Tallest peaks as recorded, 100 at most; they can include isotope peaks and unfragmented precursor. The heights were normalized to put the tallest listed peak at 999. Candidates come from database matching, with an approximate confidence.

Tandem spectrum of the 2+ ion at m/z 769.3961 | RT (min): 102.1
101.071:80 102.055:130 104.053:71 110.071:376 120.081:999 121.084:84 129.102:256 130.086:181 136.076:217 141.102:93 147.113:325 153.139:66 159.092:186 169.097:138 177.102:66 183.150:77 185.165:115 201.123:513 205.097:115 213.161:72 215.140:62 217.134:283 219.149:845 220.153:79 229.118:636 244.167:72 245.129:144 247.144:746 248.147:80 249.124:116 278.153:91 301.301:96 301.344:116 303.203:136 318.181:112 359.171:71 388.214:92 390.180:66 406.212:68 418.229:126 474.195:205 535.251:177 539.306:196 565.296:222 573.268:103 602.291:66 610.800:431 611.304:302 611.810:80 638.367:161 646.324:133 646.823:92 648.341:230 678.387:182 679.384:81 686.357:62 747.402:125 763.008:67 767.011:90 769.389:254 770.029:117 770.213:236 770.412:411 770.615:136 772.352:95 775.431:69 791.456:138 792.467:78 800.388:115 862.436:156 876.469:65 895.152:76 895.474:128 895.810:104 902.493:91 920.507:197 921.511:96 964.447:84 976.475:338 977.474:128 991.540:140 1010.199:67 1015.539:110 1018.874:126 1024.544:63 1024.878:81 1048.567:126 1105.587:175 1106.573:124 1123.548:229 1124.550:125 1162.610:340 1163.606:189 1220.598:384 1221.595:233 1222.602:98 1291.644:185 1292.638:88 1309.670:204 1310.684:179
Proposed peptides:
* FVAPFNDVIEQMK, 90%
Formula: C71H108N16O20S
Theoretical neutral mass: 1536.7647 Da
Precursor mass error: +8.4 ppm
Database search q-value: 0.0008
Source protein: BRCA1-associated protein (Brap, Q99MP8)
Position in protein: 179-191
Taxon: Mus musculus
Precursor neutral mass: 1536.778 Da
Order not fixed by the main ion series: F1-V2
What each peak is:
* 101.071 = immonium Q
* 102.055 = immonium E
* 104.053 = immonium M
* 120.081 = immonium F
* 121.084 = immonium F isotope
* 129.102 = y1-H2O
* 130.086 = y1-NH3
* 147.113 = y1
* 219.149 = a2
* 220.153 = a2 isotope
* 247.144 = b2
* 248.147 = b2 isotope
* 278.153 = y2
* 318.181 = b3
* 359.171 = internal PFN
* 406.212 = y3
* 474.195 = internal PFND
* 535.251 = y4
* 573.268 = internal PFNDV
* 602.291 = y10-NH3(2+)
* 610.800 = y10(2+)
* 611.304 = y10(2+) isotope
* 611.810 = y10(2+) 2nd isotope
* 646.324 = y11(2+)
* 646.823 = y11(2+) isotope
* 648.341 = y5
* 747.402 = y6
* 769.389 = precursor(2+)
* 862.436 = y7
* 976.475 = y8
* 977.474 = y8 isotope
* 1123.548 = y9
* 1124.550 = y9 isotope
* 1220.598 = y10
* 1221.595 = y10 isotope
* 1222.602 = y10 2nd isotope
* 1291.644 = y11
* 1292.638 = y11 isotope
Probably co-isolated: VEFGGGAELLFDGVK, 2+, precursor 769.40. Ions: b2 229.118, y3 303.203, y4 418.229, y5 565.296, y8 920.507, y9 991.540, y10 1048.567, y11 1105.587, y12 1162.610

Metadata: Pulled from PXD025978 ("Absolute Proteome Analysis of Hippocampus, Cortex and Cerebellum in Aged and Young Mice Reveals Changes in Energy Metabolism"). Sample from Mus musculus. Sample details: strain: C57BL/10J; extract: SDS lysate, MED FASP LysC and trypsin digest. Protease used: trypsin. Acquisition details: instrument Q Exactive HF, fragmentation HCD.